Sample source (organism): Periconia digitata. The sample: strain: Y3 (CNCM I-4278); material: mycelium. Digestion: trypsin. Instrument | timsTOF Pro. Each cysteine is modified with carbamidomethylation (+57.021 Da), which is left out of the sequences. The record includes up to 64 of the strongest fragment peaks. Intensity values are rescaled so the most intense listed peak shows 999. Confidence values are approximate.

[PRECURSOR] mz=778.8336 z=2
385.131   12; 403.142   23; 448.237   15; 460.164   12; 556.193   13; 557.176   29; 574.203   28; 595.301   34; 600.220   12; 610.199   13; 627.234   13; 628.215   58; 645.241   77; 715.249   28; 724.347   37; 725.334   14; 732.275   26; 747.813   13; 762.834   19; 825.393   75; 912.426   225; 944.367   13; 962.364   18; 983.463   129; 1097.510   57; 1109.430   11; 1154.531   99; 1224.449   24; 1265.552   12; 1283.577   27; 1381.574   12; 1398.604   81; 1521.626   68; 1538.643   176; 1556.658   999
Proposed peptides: {"GTDEGNASTEFDVSK": "confident, 99%"}
Modifications: none; Formula: C63H97N17O29; Error: -7.2 ppm; Bond coverage: 11 of 14; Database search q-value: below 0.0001; Source protein: Large ribosomal subunit protein uL3 (PDIGIT_LOCUS4578, A0A9W4XGY6); Position in protein: 289-303; Protein's organism: Periconia digitata; Observed mass: 1555.653 Da
Ion assignments:
385.131   12 <b_4-H2O>; 403.142   23 <b_4>; 448.237   15 <y_4>; 460.164   12 <b_5>; 556.193   13 <b_6-H2O>; 557.176   29 <b_6-NH3>; 574.203   28 <b_6>; 595.301   34 <y_5>; 600.220   12 <n/a>; 610.199   13 <n/a>; 627.234   13 <b_7-H2O>; 628.215   58 <b_7-NH3>; 645.241   77 <b_7>; 715.249   28 <b_8-NH3>; 724.347   37 <y_6>; 725.334   14 <n/a>; 732.275   26 <b_8>; 747.813   13 <n/a>; 762.834   19 <n/a>; 825.393   75 <y_7>; 912.426   225 <y_8>; 944.367   13 <b_10-H2O>; 962.364   18 <b_10>; 983.463   129 <y_9>; 1097.510   57 <y_10>; 1109.430   11 <b_11>; 1154.531   99 <y_11>; 1224.449   24 <b_12>; 1265.552   12 <y_12-H2O>; 1283.577   27 <y_12>; 1381.574   12 <y_13-NH3>; 1398.604   81 <y_13>; 1521.626   68 <n/a>; 1538.643   176 <n/a>; 1556.658   999 <precursor>